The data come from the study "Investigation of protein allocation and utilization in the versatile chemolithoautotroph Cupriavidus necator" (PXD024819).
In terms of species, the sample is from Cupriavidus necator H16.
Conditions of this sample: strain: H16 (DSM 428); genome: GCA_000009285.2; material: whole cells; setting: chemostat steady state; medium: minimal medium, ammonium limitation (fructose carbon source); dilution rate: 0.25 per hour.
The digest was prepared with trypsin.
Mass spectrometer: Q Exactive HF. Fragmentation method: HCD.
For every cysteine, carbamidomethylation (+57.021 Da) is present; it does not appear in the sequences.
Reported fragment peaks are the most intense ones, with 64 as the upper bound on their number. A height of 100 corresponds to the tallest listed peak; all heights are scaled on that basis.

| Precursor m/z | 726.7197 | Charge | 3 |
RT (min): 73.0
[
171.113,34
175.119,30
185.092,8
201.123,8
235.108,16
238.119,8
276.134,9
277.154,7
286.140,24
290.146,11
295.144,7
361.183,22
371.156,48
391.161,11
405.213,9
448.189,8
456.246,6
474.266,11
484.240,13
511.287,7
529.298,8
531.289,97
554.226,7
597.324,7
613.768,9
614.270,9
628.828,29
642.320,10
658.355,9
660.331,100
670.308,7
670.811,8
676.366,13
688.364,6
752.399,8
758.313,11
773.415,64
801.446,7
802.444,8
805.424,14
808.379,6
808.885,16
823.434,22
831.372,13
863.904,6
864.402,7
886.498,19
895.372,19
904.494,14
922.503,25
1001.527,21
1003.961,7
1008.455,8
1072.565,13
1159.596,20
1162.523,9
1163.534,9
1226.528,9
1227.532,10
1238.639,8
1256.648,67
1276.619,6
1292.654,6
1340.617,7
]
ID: AVTGSLFFVPSADLLEGLADR (firm)
PTMs: none; Molecular formula: C99H156N24O31; Calculated mass: 2177.1368 Da; Precursor mass error: +0.2 ppm; Intensity explained: 72%; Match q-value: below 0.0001; Organism: Cupriavidus necator; Observed mass: 2177.137 Da
Annotated peaks: b2 at 171.113, y1 at 175.119, int PS at 185.092, int VT at 201.123, y2 at 290.146, int FF at 295.144, y3 at 361.183, int PSAD at 371.156, int GSLF at 405.213, y4 at 474.266, int PSADL at 484.240, b6-H2O at 511.287, b6 at 529.298, y5 at 531.289, int PSADLL at 597.324, y12++ at 628.828, y6-H2O at 642.320, b7-H2O at 658.355, y6 at 660.331, b7 at 676.366, y7 at 773.415, b8-H2O at 805.424, b8 at 823.434, y8 at 886.498, b9-H2O at 904.494, b9 at 922.503, y9 at 1001.527, y10 at 1072.565, y11 at 1159.596, y12-H2O at 1238.639, y12 at 1256.648, b13 at 1292.654
Likely interfering peptide: GIDFQYLLSMIHDSFM(ox)SR [z=3] - b3 at 286.140, y6 at 758.313, y7 at 895.372, y8 at 1008.455, y10 at 1226.528